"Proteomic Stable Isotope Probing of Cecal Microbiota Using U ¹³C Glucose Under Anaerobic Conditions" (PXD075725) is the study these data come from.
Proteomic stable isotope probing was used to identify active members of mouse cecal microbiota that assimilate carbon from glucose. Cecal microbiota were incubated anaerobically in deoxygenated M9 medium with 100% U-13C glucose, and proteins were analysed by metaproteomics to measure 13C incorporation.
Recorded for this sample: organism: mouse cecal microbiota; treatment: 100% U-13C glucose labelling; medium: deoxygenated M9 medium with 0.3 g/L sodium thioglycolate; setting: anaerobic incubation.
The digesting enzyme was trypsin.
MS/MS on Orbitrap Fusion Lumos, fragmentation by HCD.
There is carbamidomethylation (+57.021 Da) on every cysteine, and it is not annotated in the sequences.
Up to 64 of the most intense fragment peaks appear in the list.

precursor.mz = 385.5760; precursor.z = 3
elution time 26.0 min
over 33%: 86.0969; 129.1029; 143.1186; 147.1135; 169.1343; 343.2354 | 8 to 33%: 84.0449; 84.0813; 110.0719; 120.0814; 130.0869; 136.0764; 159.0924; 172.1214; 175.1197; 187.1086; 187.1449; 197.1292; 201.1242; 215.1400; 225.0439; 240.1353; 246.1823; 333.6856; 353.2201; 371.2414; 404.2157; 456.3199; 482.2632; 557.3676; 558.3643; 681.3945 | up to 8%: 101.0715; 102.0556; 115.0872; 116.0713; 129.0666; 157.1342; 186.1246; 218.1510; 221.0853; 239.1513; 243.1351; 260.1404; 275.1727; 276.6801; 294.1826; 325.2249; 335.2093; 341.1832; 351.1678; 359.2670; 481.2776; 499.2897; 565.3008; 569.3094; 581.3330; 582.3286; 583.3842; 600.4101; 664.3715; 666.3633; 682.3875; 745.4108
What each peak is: 147.1135: y1+, 246.1823: y2+, 343.2354: y3+, 172.1214: y3++, 456.3199: y4+, 557.3676: y5+, 499.2897: b4+, 129.1029: y1-H2O+, 130.0869: y1-NH3+, 325.2249: y3-H2O+, 239.1513: b2-H2O+, 240.1353: b2-NH3+, 353.2201: b3-NH3+, 481.2776: b4-H2O+, 482.2632: b4-NH3+, 581.3330: b5-NH3+, 681.3945: b6-H2O+, 101.0715: a1+, 169.1343: internal-PV-CO, 187.1449: internal-TI-CO, 197.1292: internal-PV, 201.1242: internal-VT, 215.1400: internal-TI, 243.1351: internal-IE, 84.0449: immonium E-H2O, 84.0813: immonium K-NH3, 86.0969: immonium L/I, 102.0556: immonium E
Proposed peptide: QKIEVTIPVK
Confidence: 99%
PTMs: none
Molecular formula: C53H95N13O15
Calculated mass: 1153.7071 Da
Intensity explained: 64%
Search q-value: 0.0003
Measured neutral mass: 1153.706 Da